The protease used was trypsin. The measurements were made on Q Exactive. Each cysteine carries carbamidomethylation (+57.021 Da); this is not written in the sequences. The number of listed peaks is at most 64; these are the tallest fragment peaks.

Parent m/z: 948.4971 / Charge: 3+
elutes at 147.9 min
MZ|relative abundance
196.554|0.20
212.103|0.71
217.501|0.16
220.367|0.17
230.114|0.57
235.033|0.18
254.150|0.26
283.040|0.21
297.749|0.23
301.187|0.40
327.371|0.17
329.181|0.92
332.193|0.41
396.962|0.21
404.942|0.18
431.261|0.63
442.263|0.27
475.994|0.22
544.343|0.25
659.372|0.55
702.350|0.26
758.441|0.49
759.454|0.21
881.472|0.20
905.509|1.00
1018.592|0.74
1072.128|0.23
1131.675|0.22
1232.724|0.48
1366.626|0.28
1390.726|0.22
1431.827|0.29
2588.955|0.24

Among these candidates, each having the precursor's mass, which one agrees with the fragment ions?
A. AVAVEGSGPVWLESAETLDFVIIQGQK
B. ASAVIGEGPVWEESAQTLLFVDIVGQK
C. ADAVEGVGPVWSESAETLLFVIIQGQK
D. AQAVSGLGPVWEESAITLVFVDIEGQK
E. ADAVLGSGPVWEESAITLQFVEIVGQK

B - ASAVIGEGPVWEESAQTLLFVDIVGQK. Per candidate, the matched b and y ions number 1 for A, 14 for B, 1 for C, 1 for D and 3 for E.

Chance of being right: 0.99
Ion assignments: b(3)-H2O at 212.103 | b(3) at 230.114 | internal GPV at 254.150 | a(4) at 301.187 | b(4) at 329.181 | y(3) at 332.193 | y(4) at 431.261 | b(5) at 442.263 | y(5) at 544.343 | y(6) at 659.372 | y(7) at 758.441 | b(10) at 881.472 | y(8) at 905.509 | y(9) at 1018.592 | y(10) at 1131.675 | y(11) at 1232.724 | y(13) at 1431.827